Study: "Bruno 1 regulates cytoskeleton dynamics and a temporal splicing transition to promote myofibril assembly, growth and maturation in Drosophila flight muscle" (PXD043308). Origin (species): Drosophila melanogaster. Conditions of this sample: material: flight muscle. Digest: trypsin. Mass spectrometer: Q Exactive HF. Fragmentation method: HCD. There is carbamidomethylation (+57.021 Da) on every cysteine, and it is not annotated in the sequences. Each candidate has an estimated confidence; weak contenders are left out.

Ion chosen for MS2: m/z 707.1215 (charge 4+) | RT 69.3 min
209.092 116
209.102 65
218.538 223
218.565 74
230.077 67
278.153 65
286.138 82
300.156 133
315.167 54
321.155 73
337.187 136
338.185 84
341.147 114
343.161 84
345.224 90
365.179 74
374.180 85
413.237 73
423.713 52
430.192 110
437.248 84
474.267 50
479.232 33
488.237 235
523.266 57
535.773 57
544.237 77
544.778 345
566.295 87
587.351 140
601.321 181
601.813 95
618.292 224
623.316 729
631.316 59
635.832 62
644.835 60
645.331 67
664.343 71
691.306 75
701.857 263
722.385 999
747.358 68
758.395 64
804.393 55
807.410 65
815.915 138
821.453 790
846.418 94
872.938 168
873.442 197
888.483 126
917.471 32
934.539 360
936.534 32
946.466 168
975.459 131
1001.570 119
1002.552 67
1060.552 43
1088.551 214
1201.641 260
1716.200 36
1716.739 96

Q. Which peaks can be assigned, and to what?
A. 338.19 y(2)+ +YR; 437.25 y(3)+ +V; 566.30 y(4)+ +E; 623.32 y(5)+ +G; 722.39 y(6)+ +V; 821.45 y(7)+ +V; 934.54 y(8)+ +L; 209.10 b(2)+ +AH; 747.36 b(7)+; 374.18 b(7)++; 846.42 b(8)+ +V; 423.71 b(8)++; 975.46 b(9)+ +E; 488.24 b(9)++; 1088.55 b(10)+ +L; 544.78 b(10)++; 1201.64 b(11)+ +I; 601.32 b(11)++; 644.84 b(12)++ +S; 701.86 b(14)++ +GG; 758.40 b(15)++ +L; 815.92 b(16)++ +D; 872.94 b(17)++ +N; 946.47 b(18)++ +F; 631.32 b(18)+++; 321.16 y(2)-NH3+; 365.18 b(7)-H2O++; 479.23 b(9)-H2O++; 535.77 b(10)-H2O++; 635.83 b(12)-H2O++; 664.34 b(13)-H2O++; 807.41 b(16)-NH3++; 1060.55 a(10)+; 230.08 int. DN; 286.14 int. GLD; 315.17 int. ISGG; 343.16 int. LDN; 645.33 b(12)++ 13C; 873.44 b(17)++ 13C

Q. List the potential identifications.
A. AHTTAHQVELISGGLDNFLVVGEVYR
Conf.: confident, 99%